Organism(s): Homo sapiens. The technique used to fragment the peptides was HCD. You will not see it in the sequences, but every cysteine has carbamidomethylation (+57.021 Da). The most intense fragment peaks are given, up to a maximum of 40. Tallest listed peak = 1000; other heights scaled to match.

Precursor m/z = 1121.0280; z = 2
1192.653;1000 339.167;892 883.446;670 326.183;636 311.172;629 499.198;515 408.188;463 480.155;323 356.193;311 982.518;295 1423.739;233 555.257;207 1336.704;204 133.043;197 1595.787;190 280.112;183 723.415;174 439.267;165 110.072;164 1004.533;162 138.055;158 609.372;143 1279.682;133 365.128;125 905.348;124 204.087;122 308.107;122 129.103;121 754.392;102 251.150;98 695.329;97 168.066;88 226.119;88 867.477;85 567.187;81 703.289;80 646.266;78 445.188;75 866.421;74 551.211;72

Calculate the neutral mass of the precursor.
The calculation (m/z − 1.00728) × 2 returns 2240.041 Da.

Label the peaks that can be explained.
1192.653	y11
339.167	b4
883.446	y8
326.183	y3
311.172	a4
499.198	b5
480.155	internal CFGD
982.518	y9
1423.739	y14
1336.704	y13
133.043	C(cam) immonium
1595.787	y16
280.112	internal CF-CO
723.415	y7
439.267	y4
110.072	H immonium
609.372	y6
1279.682	y12
365.128	internal CFG
905.348	b9
308.107	internal CF
251.150	internal IH
703.289	b7
646.266	b6
445.188	internal CNGL
866.421	y8-NH3

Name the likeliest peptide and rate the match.
1) [-17.0265]-QAGVCFGDSGSPLVCNGLIHGI (confidence 0.99)

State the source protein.
Neutrophil elastase (ELANE, P08246), residues 194 to 215.